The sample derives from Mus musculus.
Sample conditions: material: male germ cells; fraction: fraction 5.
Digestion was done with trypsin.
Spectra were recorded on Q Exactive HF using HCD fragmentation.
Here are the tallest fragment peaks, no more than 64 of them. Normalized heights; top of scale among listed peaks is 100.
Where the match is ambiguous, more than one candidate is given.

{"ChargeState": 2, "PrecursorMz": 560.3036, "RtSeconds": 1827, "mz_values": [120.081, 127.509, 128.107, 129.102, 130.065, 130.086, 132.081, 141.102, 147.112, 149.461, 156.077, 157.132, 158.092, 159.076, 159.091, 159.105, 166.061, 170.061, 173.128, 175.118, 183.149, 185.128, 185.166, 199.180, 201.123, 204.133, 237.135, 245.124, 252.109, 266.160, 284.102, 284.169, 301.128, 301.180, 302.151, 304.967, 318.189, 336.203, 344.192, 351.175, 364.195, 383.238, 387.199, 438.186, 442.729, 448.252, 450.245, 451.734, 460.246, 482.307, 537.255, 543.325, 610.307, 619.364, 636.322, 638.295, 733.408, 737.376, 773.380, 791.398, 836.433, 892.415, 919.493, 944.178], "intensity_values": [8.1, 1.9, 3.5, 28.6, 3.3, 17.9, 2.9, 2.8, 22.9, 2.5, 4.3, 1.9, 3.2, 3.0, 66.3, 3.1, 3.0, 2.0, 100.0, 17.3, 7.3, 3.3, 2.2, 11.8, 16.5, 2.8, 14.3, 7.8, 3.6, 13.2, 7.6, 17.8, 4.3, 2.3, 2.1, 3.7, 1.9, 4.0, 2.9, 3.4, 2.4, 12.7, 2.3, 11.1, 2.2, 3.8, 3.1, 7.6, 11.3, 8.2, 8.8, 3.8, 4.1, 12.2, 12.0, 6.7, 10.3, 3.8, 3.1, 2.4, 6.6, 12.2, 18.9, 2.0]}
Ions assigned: 147.11 y1; 284.17 y2; 383.24 y3; 482.31 y4; 619.36 y5; 733.41 y6; 919.49 y7; 460.25 y7^2; 201.12 b2; 387.20 b3; 638.30 b5; 737.38 b6; 836.43 b7; 129.10 y1-H2O; 130.09 y1-NH3; 266.16 y2-H2O; 451.73 y7-NH3^2; 173.13 a2; 610.31 a5; 237.14 int(HV); 252.11 int(NH); 301.13 int(WN); 336.20 int(HVV); 351.18 int(NHV); 438.19 int(WNH); 450.25 int(NHVV); 537.26 int(WNHV); 159.09 Imm-W
Candidate: SIWNHVVHK
Assignment confidence: secure, 99%
Elemental formula: C52H78N16O12 | Calculated monoisotopic mass: 1118.5985 Da | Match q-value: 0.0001 | Species: Mus musculus | Precursor neutral mass: 1118.593 Da